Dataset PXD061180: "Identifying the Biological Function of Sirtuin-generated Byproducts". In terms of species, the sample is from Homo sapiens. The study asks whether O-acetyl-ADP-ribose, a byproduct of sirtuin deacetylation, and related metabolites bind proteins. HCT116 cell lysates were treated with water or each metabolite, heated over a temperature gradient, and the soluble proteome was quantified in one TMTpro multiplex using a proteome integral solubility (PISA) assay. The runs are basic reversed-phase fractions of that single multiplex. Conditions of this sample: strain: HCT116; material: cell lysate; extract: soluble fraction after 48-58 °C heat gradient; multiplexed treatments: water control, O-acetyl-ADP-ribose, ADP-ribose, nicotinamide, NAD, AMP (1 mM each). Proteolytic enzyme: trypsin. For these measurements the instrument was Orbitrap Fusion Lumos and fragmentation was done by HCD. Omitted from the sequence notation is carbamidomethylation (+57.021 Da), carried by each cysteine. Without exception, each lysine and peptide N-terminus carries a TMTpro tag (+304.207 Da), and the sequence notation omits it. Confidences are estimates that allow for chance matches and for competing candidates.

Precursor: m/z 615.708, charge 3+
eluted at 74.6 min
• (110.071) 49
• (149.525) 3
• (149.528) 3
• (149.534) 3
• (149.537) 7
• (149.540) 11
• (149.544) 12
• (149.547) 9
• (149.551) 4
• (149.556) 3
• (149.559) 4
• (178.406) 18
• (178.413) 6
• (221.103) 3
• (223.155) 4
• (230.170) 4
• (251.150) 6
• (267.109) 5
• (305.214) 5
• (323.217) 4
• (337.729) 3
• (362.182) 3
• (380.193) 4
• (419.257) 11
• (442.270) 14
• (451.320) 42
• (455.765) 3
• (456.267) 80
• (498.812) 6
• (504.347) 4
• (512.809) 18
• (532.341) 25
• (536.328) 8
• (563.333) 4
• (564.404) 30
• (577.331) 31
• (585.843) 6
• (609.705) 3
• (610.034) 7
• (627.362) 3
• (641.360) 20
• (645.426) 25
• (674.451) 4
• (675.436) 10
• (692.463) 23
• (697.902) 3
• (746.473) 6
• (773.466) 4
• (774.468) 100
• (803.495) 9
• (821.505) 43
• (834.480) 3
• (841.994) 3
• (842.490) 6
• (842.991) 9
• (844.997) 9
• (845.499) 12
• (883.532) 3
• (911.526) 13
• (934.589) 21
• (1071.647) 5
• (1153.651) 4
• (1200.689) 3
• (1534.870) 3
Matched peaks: 110.07 (imm. H), 223.16 (internal-HL-CO), 251.15 (internal-HL), 267.11 (internal-EH), 305.21 (tag ion), 362.18 (internal-LEH-H2O), 380.19 (internal-LEH), 419.26 (b1), 451.32 (y1), 456.27 (b5++), 504.35 (a2), 512.81 (b6++), 532.34 (b2), 536.33 (y6++), 564.40 (y2), 577.33 (b7++), 609.71 (precursor-H2O+++), 610.03 (precursor-NH3+++), 641.36 (b8++), 645.43 (b3), 674.45 (y3-H2O), 675.44 (y3-NH3), 692.46 (y3), 697.90 (b9++), 746.47 (a4), 774.47 (b4), 803.50 (y4-H2O), 821.51 (y4), 883.53 (a5), 911.53 (b5), 934.59 (y5), 1071.65 (y6), 1153.65 (b7), 1200.69 (y7)
Proposed sequence: NILEHLEQLK
ID confidence: 99%
Could also be: none
Modifications: only the fixed ones; Theoretical neutral mass: 1844.1017 Da; Matched intensity: 77%; Backbone bonds with an ion: 9 of 9; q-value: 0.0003; Protein match: Isoform 2 of H(+)/Cl(-) exchange transporter 3 (CLCN3, P51790-2); Species: Homo sapiens; Order not fixed by the main ion series: none